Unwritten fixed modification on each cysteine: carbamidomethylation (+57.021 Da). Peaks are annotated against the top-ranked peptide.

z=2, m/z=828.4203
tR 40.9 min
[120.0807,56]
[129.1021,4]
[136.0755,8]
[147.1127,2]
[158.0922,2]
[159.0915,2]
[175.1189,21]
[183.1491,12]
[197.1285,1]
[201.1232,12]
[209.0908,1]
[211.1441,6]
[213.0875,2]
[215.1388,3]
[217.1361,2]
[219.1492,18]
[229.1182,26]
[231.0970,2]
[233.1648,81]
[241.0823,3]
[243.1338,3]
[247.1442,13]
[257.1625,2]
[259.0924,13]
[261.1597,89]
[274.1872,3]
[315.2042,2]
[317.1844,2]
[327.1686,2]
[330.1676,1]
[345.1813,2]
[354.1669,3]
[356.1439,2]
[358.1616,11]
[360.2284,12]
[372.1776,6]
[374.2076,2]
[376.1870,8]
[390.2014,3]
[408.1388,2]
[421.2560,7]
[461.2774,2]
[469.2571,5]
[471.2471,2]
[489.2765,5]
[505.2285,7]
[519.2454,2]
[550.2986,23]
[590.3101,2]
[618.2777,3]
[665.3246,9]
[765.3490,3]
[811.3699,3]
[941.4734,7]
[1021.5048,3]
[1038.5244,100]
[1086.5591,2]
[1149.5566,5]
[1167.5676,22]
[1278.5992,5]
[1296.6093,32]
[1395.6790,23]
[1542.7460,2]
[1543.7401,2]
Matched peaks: 1038.5244 y8 | 261.1597 b2 | 233.1648 a2 | 120.0807 F immonium | 1296.6093 y10 | 229.1182 int(VE) | 1395.6790 y11 | 550.2986 y4 | 1167.5676 y9 | 175.1189 y1 | 219.1492 int(FV-CO) | 247.1442 int(FV) | 259.0924 int(EE) | 201.1232 int(VE-CO) | 360.2284 b3 | 183.1491 int(PI-CO) | 358.1616 int(VEE) | 665.3246 y5 | 376.1870 int(FVE) | 136.0755 Y immonium | 421.2560 y3 | 505.2285 int(FVEE) | 941.4734 y7 | 211.1441 int(PI) | 1278.5992 y10-H2O | 1149.5566 y9-H2O | 1021.5048 y8-NH3 | 241.0823 int(EE-H2O) | 618.2777 int(PIYDE) | 274.1872 y2 | 765.3490 int(PIYDEF) | 1543.7401 y12 13C | 1542.7460 y12 | 158.0922 y1-NH3 | 374.2076 int(PIY) | 231.0970 int(EE-CO) | 408.1388 int(YDE) | 257.1625 y2-NH3 | 356.1439 int(EEP)
Candidate peptides:
1. IFVEEPIYDEFVR	confident, 99%
Mods: none | Elemental formula: C79H114N16O23 | Backbone bonds with an ion: 11 of 12 | Protein's organism: Gallus gallus | Residues the ladder does not order: I7-Y8

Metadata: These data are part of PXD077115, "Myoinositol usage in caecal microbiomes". This sample is of Gallus gallus origin. The study asks how gut bacteria of laying hens use myo-inositol, using anaerobic enrichment cultures from ileal and caecal digesta of three hens grown in minimal medium without myo-inositol, with unlabelled myo-inositol or with 13C-labelled myo-inositol. Cultures were sampled over a 36 h time course for metaproteomics with protein stable-isotope probing and 13C-NMR metabolomics. The sample: material: enrichment culture cell pellet from caecal digesta; treatment: 13C-labelled myo-inositol, 1 mM; dose: 1 mM; time: 8 hour incubation; medium: anaerobic minimal medium, 39 °C. Enzymatic digestion was performed using trypsin. Run on Q Exactive HF, fragmented with HCD.